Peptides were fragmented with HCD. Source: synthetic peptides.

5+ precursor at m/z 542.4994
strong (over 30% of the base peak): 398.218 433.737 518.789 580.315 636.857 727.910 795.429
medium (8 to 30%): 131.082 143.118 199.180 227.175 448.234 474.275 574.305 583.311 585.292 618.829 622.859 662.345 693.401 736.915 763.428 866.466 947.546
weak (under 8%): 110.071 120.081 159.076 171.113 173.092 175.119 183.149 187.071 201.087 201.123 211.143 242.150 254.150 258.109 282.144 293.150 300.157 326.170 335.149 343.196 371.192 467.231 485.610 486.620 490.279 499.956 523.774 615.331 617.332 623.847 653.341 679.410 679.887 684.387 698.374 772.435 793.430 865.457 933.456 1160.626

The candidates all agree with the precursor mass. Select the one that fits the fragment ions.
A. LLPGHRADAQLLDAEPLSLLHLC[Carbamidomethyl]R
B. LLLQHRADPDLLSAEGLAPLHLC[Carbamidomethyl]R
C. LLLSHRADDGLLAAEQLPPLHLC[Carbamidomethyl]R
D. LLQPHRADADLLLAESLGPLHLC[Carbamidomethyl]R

The peptide is LLLQHRADPDLLSAEGLAPLHLC[Carbamidomethyl]R (B).

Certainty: very high, 99%
Peak labels: 175.119 y1 | 335.149 y2 | 448.234 y3 | 585.292 y4 | 293.150 y4++ | 698.374 y5 | 795.429 y6 | 398.218 y6++ | 866.466 y7 | 433.737 y7++ | 490.279 y8++ | 518.789 y9++ | 583.311 y10++ | 618.829 y11++ | 662.345 y12++ | 227.175 b2 | 947.546 b8 | 474.275 b8++ | 580.315 b10++ | 636.857 b11++ | 693.401 b12++ | 736.915 b13++ | 772.435 b14++ | 865.457 b16++ | 574.305 y10-H2O++ | 653.341 y12-H2O++ | 684.387 b12-H2O++ | 727.910 b13-H2O++ | 763.428 b14-H2O++ | 199.180 a2 | 131.082 int. SA-CO | 143.118 int. GL-CO | 159.076 int. SA | 171.113 int. GL | 173.092 int. AE-CO | 183.149 int. PL-CO | 187.071 int. AD | 201.087 int. AE | 201.123 int. LS | 211.143 int. PL | 242.150 int. LQ | 258.109 int. AEG | 282.144 int. EGL-H2O | 300.157 int. EGL | 326.170 int. PDL | 371.192 int. AEGL | 110.071 immonium H